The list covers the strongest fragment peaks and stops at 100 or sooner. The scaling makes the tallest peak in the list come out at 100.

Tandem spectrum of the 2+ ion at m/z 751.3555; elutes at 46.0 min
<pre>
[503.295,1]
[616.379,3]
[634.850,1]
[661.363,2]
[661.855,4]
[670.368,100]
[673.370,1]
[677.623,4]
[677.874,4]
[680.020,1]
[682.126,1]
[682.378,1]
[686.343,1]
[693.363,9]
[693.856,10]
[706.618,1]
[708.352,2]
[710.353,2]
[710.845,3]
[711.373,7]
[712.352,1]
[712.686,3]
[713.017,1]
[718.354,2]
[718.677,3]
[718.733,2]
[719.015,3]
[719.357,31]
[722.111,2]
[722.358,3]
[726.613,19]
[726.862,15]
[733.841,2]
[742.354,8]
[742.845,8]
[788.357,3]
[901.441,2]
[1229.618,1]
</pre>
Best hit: (tmt)-NM(ox)NNS(ph)LNLTR [90%]
Calculated monoisotopic mass: 1500.6959 Da
Share of listed intensity explained: 22%
Bonds covered: 2 of 9
Species: Plasmodium falciparum
Measured neutral mass: 1500.696 Da
Fragment annotation:
| m/z | ion |
|---|---|
| 503.30 | y_4 |
| 616.38 | y_5 |
| 719.36 | prec-64^2 |
| 742.35 | prec-18^2 |
| 742.85 | prec-17^2 |
| 788.36 | b_5-98 |
| 901.44 | b_6-98 |
| 1229.62 | b_9-98 |

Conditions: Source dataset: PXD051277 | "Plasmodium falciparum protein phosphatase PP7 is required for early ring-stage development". Sample organism: Plasmodium falciparum 3D7. Sample conditions: strain: 3D7 DiCre PP7-HA:loxP; material: schizonts (saponin-lysed parasite pellet); medium: RPMI 1640 with Albumax II in human erythrocytes; extract: SMOAC phosphopeptide enrichment, basic reversed-phase fractionation; tmt channels: vehicle (DMSO) vs rapamycin-induced PP7 disruption, 5 each; fraction: fraction 4. Enzymatic digestion was performed using trypsin. The measurements used Orbitrap Eclipse as the mass spectrometer and CID for fragmentation.